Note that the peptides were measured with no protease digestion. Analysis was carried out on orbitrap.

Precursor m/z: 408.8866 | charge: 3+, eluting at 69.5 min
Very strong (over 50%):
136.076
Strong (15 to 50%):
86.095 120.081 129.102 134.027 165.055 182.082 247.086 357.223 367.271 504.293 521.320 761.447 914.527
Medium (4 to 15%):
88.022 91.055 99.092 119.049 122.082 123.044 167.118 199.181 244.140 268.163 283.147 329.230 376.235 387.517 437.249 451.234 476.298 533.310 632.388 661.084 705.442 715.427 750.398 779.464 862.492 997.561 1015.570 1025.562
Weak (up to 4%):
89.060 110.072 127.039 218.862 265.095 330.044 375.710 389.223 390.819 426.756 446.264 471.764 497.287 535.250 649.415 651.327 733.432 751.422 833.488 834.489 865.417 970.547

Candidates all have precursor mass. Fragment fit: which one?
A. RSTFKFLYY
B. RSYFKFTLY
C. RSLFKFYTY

RSLFKFYTY, candidate C.

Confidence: 0.99
Peak assignments: 136.076 (Imm-Y), 120.081 (Imm-F), 182.082 (y1), 86.095 (Imm-L/I), 761.447 (b6-H2O), 504.293 (b4), 357.223 (b3), 632.388 (b5), 779.464 (b6), 1025.562 (b8-H2O), 476.298 (a4), 329.230 (a3), 244.140 (b2), 471.764 (b7 2+)